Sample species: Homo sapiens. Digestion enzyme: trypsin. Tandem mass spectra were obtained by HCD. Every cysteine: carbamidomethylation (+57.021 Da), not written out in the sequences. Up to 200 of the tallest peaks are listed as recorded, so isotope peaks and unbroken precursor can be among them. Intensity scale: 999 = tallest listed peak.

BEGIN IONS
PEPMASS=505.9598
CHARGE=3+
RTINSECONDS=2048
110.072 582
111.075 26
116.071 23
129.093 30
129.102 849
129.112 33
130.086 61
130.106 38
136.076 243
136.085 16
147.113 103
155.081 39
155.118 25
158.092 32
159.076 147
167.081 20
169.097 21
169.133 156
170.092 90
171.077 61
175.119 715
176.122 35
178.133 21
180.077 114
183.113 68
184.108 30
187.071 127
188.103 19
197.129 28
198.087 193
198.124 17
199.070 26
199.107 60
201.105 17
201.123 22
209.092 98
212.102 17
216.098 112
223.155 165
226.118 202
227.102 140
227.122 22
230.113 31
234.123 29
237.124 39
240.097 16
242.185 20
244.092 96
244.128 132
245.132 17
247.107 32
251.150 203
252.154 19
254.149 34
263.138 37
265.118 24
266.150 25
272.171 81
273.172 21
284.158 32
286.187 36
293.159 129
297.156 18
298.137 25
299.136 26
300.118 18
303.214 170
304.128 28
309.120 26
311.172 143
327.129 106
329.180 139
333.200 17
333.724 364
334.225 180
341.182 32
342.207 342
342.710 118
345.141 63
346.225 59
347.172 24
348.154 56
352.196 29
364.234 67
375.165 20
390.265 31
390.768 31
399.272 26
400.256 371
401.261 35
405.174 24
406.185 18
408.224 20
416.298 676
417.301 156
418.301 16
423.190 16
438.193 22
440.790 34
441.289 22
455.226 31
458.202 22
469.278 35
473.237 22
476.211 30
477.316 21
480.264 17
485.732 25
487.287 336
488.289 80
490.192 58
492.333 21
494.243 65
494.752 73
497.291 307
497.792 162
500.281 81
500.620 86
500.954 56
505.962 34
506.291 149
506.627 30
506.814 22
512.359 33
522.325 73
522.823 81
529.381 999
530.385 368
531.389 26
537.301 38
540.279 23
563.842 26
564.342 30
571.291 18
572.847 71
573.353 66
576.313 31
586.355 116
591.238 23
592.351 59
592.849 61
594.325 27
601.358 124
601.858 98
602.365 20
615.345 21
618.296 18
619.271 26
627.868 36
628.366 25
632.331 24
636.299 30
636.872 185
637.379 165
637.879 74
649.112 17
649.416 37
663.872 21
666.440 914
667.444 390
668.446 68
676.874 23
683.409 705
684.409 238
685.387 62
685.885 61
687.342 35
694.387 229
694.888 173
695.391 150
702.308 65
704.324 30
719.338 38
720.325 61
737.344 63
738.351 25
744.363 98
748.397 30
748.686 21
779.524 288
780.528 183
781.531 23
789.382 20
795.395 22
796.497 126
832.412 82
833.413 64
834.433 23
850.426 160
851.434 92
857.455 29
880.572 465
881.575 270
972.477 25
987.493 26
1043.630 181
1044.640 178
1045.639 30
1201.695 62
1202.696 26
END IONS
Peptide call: KDAGTYTLHIIKR
Confidence in the match: 0.99
Runners-up: none
Modified residues: none
Elemental formula: C68H114N20O19
Theoretical neutral mass: 1514.8569 Da
Mass error: +0.4 ppm
Explained intensity: 61%
Bond coverage: 12 of 12
Order taken from the database: none
Matched peaks: 110.07 is H immonium, 111.08 is H immonium isotope, 129.11 is R immonium, 136.08 is Y immonium, 158.09 is y1-NH3, 159.08 is GT internal, 175.12 is y1, 176.12 is y1 isotope, 187.07 is DA internal, 212.10 is AGT-H2O internal, 223.16 is LH-CO internal, 226.12 is b2-H2O, 227.10 is b2-NH3, 227.12 is b2-H2O isotope, 230.11 is AGT internal, 237.12 is b5++, 242.19 is IK internal, 244.09 is DAG internal, 244.13 is b2, 245.13 is b2 isotope, 247.11 is TY-H2O internal, 251.15 is LH internal, 252.15 is LH internal isotope, 265.12 is TY internal, 286.19 is y2-NH3, 297.16 is b3-H2O, 298.14 is b3-NH3, 303.21 is y2, 333.72 is y5++, 334.23 is y5++ isotope, 345.14 is DAGT internal, 352.20 is TLH internal, 364.23 is LHI internal, 390.27 is y6++, 390.77 is y6++ isotope, 399.27 is y3-NH3, 416.30 is y3, 417.30 is y3 isotope, 418.30 is y3 2nd isotope, 423.19 is GTYT internal, 440.79 is y7++, 441.29 is y7++ isotope, 455.23 is b5-H2O, 473.24 is b5, 477.32 is LHII internal, 485.73 is b9-NH3++, 494.24 is b9++, 500.28 is precursor-NH3+++, 500.62 is precursor-NH3+++ isotope, 500.95 is precursor-NH3+++ 2nd isotope, 505.96 is precursor+++, 512.36 is y4-NH3, 522.33 is y8++, 522.82 is y8++ isotope, 529.38 is y4, 530.39 is y4 isotope, 531.39 is y4 2nd isotope, 563.84 is y9-H2O++, 564.34 is y9-H2O++ isotope, 572.85 is y9++, 573.35 is y9++ isotope, 592.35 is y10-H2O++, 592.85 is y10-NH3++, 601.36 is y10++, 601.86 is y10++ isotope, 602.37 is y10++ 2nd isotope, 618.30 is b6-H2O, 619.27 is b6-NH3, 627.87 is y11-H2O++, 628.37 is y11-H2O++ isotope, 636.30 is b6, 636.87 is y11++, 649.42 is y5-NH3, 666.44 is y5, 667.44 is y5 isotope, 668.45 is y5 2nd isotope, 685.39 is y12-H2O++, 685.89 is y12-H2O++ isotope, 694.39 is y12++, 694.89 is y12++ isotope, 695.39 is y12++ 2nd isotope, 719.34 is b7-H2O, 720.33 is b7-NH3, 737.34 is b7, 738.35 is b7 isotope, 779.52 is y6, 780.53 is y6 isotope, 781.53 is y6 2nd isotope, 832.41 is b8-H2O, 833.41 is b8-H2O isotope, 850.43 is b8, 851.43 is b8 isotope, 880.57 is y7, 881.58 is y7 isotope, 987.49 is b9, 1043.63 is y8, 1044.64 is y8 isotope, 1045.64 is y8 2nd isotope, 1201.70 is y10, 1202.70 is y10 isotope
Likely interfering peptide: QSLPVSPGVK/2 at m/z 506.30, with 147.11 is y1, 216.10 is b2, 329.18 is b3, 400.26 is y4, 487.29 is y5, 586.36 is y6, 683.41 is y7, 796.50 is y8